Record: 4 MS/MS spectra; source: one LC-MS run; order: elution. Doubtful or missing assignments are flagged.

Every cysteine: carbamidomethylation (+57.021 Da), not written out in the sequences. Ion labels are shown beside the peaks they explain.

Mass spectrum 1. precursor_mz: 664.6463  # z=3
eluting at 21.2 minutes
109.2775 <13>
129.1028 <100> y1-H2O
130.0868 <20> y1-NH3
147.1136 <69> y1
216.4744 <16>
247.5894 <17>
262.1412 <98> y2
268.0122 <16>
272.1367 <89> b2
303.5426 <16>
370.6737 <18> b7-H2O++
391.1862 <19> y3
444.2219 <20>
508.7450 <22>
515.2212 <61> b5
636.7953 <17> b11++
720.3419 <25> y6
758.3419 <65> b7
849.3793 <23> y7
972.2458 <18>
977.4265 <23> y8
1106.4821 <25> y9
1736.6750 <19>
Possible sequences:
* RDAGDKDKEQELSEEDK | 0.99
Cleavages seen: 10 of 16

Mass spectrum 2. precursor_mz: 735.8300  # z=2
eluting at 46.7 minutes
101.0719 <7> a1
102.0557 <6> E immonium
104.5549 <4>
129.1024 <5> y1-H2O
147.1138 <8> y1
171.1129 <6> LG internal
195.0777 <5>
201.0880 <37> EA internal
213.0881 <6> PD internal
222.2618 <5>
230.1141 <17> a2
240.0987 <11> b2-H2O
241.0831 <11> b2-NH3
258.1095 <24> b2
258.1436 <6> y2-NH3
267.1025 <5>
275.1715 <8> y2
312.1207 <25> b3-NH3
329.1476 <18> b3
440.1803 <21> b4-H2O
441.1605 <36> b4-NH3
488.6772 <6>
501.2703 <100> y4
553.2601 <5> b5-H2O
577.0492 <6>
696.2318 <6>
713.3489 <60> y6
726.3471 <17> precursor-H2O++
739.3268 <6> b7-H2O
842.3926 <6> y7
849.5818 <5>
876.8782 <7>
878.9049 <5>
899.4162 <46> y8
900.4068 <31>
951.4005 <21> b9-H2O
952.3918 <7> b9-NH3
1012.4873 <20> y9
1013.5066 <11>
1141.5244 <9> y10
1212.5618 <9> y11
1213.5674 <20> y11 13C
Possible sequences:
* QEAELGEPDPEQK as its M+1 isotope | 0.90
Cleavages seen: 9 of 12

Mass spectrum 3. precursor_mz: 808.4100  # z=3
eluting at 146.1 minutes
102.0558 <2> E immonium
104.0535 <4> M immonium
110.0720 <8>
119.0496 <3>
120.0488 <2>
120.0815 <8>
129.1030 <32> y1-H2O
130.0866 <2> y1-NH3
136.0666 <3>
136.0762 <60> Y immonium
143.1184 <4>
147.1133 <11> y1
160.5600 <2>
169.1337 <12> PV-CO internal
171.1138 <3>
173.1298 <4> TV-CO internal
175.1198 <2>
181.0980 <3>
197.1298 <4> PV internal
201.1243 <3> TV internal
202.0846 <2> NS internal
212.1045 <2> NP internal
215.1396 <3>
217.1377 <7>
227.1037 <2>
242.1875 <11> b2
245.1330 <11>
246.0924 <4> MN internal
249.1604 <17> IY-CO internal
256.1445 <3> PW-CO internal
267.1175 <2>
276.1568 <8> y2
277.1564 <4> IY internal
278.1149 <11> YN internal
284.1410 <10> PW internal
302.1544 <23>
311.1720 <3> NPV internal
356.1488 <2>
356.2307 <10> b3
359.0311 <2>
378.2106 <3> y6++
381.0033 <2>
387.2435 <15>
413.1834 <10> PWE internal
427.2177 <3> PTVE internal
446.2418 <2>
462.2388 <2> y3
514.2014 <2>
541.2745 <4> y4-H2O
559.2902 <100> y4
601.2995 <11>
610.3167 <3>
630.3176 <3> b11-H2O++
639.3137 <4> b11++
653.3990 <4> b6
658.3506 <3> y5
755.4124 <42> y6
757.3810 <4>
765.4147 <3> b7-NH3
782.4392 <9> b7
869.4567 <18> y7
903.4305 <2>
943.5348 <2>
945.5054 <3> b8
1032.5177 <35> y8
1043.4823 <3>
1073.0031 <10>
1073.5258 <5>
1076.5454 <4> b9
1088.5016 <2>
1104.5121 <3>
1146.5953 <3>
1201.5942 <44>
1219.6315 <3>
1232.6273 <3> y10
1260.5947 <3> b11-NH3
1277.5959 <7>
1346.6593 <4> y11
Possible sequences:
* LKNPTVEYMNSIYNPVPWEK as its M+1 isotope | 0.85
* none of these | 0.15
Cleavages seen: 16 of 19

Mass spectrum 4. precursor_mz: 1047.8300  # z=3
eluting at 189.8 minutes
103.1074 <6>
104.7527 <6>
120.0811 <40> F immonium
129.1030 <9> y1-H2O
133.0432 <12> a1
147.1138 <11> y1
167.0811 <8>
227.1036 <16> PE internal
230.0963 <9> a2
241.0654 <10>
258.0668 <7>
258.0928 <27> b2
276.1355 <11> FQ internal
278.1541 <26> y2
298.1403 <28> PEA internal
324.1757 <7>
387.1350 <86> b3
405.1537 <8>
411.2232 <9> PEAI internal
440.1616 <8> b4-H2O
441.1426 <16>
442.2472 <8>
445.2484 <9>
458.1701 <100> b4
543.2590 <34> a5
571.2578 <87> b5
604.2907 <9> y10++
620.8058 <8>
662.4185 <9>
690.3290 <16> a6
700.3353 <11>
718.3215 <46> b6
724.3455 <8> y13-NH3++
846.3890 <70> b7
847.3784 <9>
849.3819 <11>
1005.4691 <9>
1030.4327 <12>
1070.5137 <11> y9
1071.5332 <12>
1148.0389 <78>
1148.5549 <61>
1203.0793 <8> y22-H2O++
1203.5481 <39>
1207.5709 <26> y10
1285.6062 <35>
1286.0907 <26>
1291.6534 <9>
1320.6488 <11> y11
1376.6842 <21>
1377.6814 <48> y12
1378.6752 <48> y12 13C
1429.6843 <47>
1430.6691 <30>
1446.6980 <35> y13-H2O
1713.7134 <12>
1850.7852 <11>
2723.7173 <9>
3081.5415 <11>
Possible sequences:
* CPEAIFQPSFLGIESSGIHETTFNSIMK as its M+1 isotope | 0.75
* CPEAIFQ(+0.98)PSFLGIESSGIHETTFNSIMK | 0.10

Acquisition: The sample originates from Homo sapiens. Conditions of this sample: material: cell line. Digest: trypsin. Spectra were acquired by HCD fragmentation.